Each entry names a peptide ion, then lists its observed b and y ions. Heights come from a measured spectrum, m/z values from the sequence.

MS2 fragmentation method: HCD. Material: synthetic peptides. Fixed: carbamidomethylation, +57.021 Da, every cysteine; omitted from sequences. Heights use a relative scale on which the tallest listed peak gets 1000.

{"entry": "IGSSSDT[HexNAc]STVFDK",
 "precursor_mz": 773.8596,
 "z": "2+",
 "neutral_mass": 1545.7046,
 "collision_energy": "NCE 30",
 "peak_list": [[147.11, 250, "y1"], [171.11, 870, "b2"], [258.14, 380, "b3"], [262.14, 430, "y2"], [345.18, 50, "b4"], [409.21, 1000, "y3"], [508.28, 450, "y4"], [547.24, 180, "b6"], [609.32, 540, "y5"], [696.36, 850, "y6"], [717.32, 150, "y12 2+"], [1000.48, 370, "y7"], [1115.51, 40, "y8"], [1202.54, 50, "y9"]]}

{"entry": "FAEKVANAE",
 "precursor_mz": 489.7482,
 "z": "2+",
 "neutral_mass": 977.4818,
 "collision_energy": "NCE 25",
 "peak_list": [[148.06, 480, "y1"], [219.10, 220, "y2"], [219.11, 370, "b2"], [333.14, 80, "y3"], [348.16, 70, "b3"], [380.70, 90, "b7 2+"], [404.18, 40, "y4"], [416.21, 240, "y8 2+"], [476.25, 50, "b4"], [503.25, 50, "y5"], [575.32, 120, "b5"], [631.34, 140, "y6"], [646.36, 170, "b6"], [760.38, 1000, "y7"], [831.42, 660, "y8"]]}

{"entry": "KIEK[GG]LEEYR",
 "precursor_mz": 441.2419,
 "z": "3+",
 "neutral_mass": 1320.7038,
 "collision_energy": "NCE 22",
 "peak_list": [[175.12, 80, "y1"], [242.19, 40, "b2"], [298.64, 30, "y4 2+"], [307.19, 160, "b4 2+"], [338.18, 260, "y2"], [355.18, 30, "y5 2+"], [363.73, 160, "b5 2+"], [371.23, 200, "b3"], [428.25, 180, "b6 2+"], [467.22, 710, "y3"], [476.25, 180, "y6 2+"], [492.77, 20, "b7 2+"], [540.77, 50, "y7 2+"], [596.27, 1000, "y4"], [613.37, 180, "b4"], [709.35, 190, "y5"], [726.45, 110, "b5"], [855.49, 30, "b6"]]}

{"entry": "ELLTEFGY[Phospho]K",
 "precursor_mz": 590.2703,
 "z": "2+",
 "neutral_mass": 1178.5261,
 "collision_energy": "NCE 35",
 "peak_list": [[147.11, 250, "y1"], [243.13, 430, "b2"], [356.22, 20, "b3"], [390.14, 380, "y2"], [447.16, 800, "y3"], [594.23, 1000, "y4"], [723.27, 260, "y5"], [824.32, 650, "y6"], [937.41, 330, "y7"]]}